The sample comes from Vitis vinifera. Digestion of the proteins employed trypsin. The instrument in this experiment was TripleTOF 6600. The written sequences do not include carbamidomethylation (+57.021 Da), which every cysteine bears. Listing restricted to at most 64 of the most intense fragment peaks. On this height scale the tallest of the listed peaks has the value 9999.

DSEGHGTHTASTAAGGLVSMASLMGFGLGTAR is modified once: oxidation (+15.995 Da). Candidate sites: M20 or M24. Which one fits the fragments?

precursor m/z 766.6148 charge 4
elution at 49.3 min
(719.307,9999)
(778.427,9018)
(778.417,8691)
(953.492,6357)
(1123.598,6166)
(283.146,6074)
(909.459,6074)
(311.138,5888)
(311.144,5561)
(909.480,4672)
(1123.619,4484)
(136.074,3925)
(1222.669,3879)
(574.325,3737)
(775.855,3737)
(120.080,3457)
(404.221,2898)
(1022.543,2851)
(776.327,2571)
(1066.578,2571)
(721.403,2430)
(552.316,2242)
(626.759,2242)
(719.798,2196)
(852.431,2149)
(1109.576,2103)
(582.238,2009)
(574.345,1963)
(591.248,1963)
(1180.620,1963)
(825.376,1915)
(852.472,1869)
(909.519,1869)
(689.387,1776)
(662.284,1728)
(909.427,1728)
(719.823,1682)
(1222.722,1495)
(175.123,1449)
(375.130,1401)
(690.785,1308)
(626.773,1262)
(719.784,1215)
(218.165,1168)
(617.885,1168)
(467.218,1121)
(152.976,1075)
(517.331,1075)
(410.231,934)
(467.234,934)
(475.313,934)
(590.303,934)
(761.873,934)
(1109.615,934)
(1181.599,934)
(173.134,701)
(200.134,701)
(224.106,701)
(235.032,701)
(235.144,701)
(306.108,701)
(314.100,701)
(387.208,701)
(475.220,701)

Result: site M20, DSEGHGTHTASTAAGGLVSM[+15.9949]ASLMGFGLGTAR. Ion evidence (y9 at 909.459, y10 at 1022.543 and y11 at 1109.576) fits M20, not M24.

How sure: firm, 99%
What each peak is: 175.123 [y1]; 404.221 [y4]; 574.325 [y6]; 721.403 [y7]; 778.417 [y8]; 909.459 [y9]; 1022.543 [y10]; 1109.576 [y11]; 1180.620 [y12]; 591.248 [b12++]; 626.759 [b13++]; 662.284 [b14++]; 690.785 [b15++]; 719.307 [b16++]; 775.855 [b17++]; 825.376 [b18++]; 387.208 [y4-NH3]; 1181.599 [y25-H2O++]; 314.100 [b3-H2O]; 582.238 [b12-H2O++]; 306.108 [internal SM[+15.9949]A]; 120.080 [immonium F]; 719.798 [b16++ isotope]